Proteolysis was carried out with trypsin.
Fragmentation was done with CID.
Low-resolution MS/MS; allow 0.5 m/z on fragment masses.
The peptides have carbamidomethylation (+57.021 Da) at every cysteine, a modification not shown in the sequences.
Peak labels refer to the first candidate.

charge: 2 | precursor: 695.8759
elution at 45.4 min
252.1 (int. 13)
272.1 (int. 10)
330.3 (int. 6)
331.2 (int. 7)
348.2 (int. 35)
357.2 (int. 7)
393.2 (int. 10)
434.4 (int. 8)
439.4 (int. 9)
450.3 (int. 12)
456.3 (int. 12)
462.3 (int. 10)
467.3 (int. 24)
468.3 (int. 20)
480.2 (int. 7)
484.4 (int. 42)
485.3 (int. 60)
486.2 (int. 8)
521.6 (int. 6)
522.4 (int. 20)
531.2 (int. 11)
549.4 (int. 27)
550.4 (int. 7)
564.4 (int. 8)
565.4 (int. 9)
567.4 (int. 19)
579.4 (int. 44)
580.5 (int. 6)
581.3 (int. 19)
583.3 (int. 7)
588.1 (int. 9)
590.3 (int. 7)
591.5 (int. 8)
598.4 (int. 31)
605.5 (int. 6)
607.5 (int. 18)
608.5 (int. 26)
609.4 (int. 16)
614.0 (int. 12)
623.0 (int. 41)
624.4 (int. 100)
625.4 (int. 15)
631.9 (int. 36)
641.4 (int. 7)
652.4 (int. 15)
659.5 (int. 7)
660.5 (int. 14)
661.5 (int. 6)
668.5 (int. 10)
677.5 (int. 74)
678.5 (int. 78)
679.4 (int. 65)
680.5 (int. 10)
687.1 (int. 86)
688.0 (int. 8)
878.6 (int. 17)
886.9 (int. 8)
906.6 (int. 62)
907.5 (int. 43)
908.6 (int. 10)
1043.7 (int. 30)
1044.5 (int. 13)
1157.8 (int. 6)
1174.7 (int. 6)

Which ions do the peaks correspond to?
ion	m/z
b(2)	272.1
y(3)-H2O	330.3
y(3)-NH3	331.2
y(3)	348.2
a(4)	456.3
b(4)-NH3 or y(4)-H2O	467.3
b(4)	484.4
y(4)	485.3
y(4) isotope	486.2
b(9)²⁺	522.4
b(5)-NH3	564.4
b(10)²⁺	579.4
b(5) or y(5)-NH3	581.3
y(5)	598.4
b(11)²⁺	623.0
parent-H2O²⁺	687.1
a(8)	878.6
b(8)	906.6
y(8)	907.5
y(8) isotope	908.6
b(9)	1043.7
b(9) isotope	1044.5
b(10)	1157.8

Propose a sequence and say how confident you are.
RDVLPDPIHNSK
Confidence: 99%
Next best: none close

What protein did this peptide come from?
Small ribosomal subunit protein uS7 (rpsG, A6QEJ8), residues 10 to 21.

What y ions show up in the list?
y3, y4, y5 and y8.